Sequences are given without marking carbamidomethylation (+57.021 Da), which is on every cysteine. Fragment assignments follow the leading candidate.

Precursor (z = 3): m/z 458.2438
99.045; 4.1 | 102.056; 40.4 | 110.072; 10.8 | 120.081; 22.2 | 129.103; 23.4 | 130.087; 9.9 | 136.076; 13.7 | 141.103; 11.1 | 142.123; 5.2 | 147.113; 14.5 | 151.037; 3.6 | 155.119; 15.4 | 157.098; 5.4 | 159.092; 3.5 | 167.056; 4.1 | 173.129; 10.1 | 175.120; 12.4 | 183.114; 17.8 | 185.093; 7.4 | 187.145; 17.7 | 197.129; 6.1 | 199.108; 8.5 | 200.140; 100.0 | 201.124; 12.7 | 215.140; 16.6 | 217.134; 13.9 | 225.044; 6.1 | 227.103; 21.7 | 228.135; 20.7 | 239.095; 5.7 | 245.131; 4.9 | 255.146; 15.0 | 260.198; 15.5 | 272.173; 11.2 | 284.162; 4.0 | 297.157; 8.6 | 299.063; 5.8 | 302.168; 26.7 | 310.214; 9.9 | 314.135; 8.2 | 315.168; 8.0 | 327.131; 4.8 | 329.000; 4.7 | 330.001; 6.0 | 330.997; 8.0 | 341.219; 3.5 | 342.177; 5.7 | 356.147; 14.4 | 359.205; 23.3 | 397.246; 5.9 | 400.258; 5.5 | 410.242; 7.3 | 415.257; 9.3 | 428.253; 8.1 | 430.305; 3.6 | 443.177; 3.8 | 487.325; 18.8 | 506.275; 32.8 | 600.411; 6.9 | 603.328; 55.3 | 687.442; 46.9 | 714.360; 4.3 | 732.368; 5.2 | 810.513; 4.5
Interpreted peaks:
m/z 102.056: immonium E
m/z 120.081: immonium F
m/z 175.120: y1
m/z 187.145: a2
m/z 197.129: b2-18
m/z 215.140: b2
m/z 245.131: y4-17(2+)
m/z 255.146: y2-17
m/z 272.173: y2
m/z 302.168: y5(2+)
m/z 310.214: b3-18
m/z 314.135: SPE internal
m/z 342.177: y3-17
m/z 356.147: PEE internal
m/z 359.205: y3
m/z 397.246: b4-18
m/z 415.257: b4
m/z 443.177: SPEE internal
m/z 506.275: y4
m/z 603.328: y5
m/z 714.360: y6-18
m/z 732.368: y6
Best hit: ITISPEEPFSPR
Confidence: almost certain, 99%
Mods: none
Error: +4.5 ppm
Bond coverage: 8 of 11
Protein's organism: Kuenenia stuttgartiensis
Measured neutral mass: 1371.710 Da
Residues whose order the peaks leave open: I1-T2, I3-S4, P5-E6
Apparently also in the isolation window: NISIGGLLK, 2+, precursor 457.79. Ions: y1 147.113, b2 228.135, y2 260.198, b3 315.168, b4 428.253, y4 430.305, y5 487.325, y6 600.411, y7 687.442

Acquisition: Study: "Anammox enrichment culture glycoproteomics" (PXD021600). Organisms in this study: Candidatus Kuenenia stuttgartensis and Candidatus Brocadia sapporoensis. Bead-beating lysis, TCA precipitation, reduction/alkylation, trypsin digestion, HLB desalting, optional ZIC glycopeptide enrichment or in-gel digestion; nanoLC C18 on Q Exactive Plus, DDA top10 (MS2 17K or 140K resolution). The sample: material: enrichment culture biomass. The protein sample was treated with trypsin for digestion. The fragments were produced by HCD.